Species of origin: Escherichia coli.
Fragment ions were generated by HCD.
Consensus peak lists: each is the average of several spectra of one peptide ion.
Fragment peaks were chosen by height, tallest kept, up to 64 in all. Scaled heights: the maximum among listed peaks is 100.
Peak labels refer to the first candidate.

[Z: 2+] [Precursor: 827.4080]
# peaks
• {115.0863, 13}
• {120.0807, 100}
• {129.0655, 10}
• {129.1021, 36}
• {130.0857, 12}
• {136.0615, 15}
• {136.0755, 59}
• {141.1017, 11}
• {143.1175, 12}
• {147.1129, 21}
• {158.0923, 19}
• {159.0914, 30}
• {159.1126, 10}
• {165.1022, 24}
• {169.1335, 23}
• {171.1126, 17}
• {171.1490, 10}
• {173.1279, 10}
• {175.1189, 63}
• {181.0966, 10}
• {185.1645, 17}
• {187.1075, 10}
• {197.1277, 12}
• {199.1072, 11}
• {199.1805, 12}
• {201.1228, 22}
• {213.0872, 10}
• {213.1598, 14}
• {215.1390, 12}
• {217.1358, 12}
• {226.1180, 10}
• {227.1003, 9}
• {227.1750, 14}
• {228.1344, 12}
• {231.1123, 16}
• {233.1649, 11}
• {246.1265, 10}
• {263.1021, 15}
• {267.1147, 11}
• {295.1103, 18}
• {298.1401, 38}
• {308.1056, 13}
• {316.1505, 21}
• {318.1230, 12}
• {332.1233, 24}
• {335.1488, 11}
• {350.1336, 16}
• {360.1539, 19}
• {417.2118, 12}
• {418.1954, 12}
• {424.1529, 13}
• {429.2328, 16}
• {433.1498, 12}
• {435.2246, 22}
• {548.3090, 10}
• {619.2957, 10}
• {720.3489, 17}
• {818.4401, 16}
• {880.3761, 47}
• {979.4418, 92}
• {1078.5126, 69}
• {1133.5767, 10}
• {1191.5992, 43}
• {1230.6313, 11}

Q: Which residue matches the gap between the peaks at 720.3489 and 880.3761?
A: Measured gap 160.0272 versus residue mass 160.0306: a match to cysteine (C) with carbamidomethylation.

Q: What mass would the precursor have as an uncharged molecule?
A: First m/z − 1.00728, then × 2: 1652.801 Da.

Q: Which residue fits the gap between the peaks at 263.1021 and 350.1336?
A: Measured gap 87.0315 versus residue mass 87.0320: a match to serine (S).

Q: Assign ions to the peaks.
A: {"y1 +R": 175.1189, "y2 +C(+57.02)": 335.1488, "y5 +GNI": 619.2957, "y6 +T": 720.3489, "y7 +C(+57.02)": 880.3761, "y8 +V": 979.4418, "y9 +V": 1078.5126, "y10 +L": 1191.5992, "b2 +FN(+0.98)": 263.1021, "b3 +S": 350.1336, "y1-NH3": 158.0923, "y2-NH3": 318.1230, "b3-H2O": 332.1233, "int. SI-CO": 173.1279, "int. LV-CO": 185.1645, "int. IL-CO": 199.1805, "int. SI": 201.1228, "int. LV": 213.1598, "int. IL": 227.1750, "int. NI": 228.1344, "int. N(+0.98)SI-H2O": 298.1401, "int. N(+0.98)SI": 316.1505, "int. N(+0.98)SIL": 429.2328, "int. C(+57.02)TGN": 433.1498, "immonium F": 120.0807}

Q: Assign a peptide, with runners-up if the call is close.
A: FN(+0.98)SILVVC(+57.02)TGNIC(+57.02)R (confident)